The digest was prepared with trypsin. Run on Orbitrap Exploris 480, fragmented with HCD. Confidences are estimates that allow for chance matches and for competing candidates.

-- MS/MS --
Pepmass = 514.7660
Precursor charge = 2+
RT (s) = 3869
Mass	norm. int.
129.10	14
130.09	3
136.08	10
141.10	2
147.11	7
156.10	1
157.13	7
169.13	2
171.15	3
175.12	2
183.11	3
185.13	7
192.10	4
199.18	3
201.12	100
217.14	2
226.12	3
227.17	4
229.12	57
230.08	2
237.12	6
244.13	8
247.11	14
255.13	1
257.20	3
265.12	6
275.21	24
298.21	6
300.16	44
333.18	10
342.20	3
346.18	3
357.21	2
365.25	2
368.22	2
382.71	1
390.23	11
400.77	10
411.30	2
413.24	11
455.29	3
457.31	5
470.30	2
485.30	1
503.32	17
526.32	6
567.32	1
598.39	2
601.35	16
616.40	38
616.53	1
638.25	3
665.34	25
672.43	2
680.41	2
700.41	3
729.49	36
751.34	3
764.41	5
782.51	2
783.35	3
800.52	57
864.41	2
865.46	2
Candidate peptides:
#1 YTVPVM[+15.9949]FR: probable, 90%
Calculated monoisotopic mass: 1027.5161 Da; Mass error: +1.3 ppm; Intensity explained: 16%; Backbone bonds with an ion: 4 of 7; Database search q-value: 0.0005; Precursor neutral mass: 1027.517 Da; Order not fixed by the main ion series: P4-F7
Annotated peaks:
- imm(Y), 136.08
- y1, 175.12
- a2, 237.12
- b2-18, 247.11
- b2, 265.12
- y5(2+), 333.18
- b3-18, 346.18
- y6(2+), 382.71
- y5-64, 601.35
- y5, 665.34
- y6-64, 700.41
- y6, 764.41
- y7, 865.46
Apparently also in the isolation window: DLALLIDKK (2+), giving y1 147.11, b2 229.12, y2 275.21, b3 300.16, y3 390.23, b4 413.24, y4 503.32, b5 526.32, y5 616.40, y6 729.49, y7 800.52